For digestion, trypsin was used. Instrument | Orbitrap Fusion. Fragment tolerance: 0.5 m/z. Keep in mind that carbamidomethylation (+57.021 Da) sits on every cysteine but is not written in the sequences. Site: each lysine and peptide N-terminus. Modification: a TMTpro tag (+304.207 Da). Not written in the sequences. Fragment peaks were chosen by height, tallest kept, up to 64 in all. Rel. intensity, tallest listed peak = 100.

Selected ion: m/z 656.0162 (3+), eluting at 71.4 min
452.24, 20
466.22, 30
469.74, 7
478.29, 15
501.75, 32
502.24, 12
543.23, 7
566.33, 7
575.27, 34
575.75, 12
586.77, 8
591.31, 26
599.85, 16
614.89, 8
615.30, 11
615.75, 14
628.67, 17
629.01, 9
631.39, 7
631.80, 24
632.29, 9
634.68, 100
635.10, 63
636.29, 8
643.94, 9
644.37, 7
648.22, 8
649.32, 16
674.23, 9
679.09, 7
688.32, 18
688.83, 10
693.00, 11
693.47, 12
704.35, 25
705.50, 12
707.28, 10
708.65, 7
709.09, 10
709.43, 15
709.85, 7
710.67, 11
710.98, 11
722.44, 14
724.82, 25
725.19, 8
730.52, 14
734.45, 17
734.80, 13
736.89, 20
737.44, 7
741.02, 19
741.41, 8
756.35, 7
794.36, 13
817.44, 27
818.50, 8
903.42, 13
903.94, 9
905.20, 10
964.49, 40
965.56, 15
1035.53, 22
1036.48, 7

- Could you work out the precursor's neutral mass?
  The value is 1965.027 Da, the product of (m/z − 1.00728) and 3.

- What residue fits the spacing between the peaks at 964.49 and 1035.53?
  Observed 71.04, residue mass 71.04, matched to alanine (A).

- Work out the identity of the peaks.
  466.22,b5^2
478.29,y4
501.75,b6^2
566.33,b7-H2O^2
575.27,b7^2
586.77,y10^2
591.31,y5
631.80,b8^2
644.37,y11^2
688.32,b9^2
704.35,y6
705.50,y6 isotope
794.36,b4
817.44,y7
818.50,y7 isotope
903.42,a5
964.49,y8
965.56,y8 isotope
1035.53,y9
1036.48,y9 isotope

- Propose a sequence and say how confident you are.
  QVM[Oxidation]DHAFLLLSSER (confidence 0.99)

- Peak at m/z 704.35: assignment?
  m/z 704.35: y6, the last 6 residues (LLSSER), charge 1+.

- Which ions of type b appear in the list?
  b4, b5, b6, b7, b8 and b9.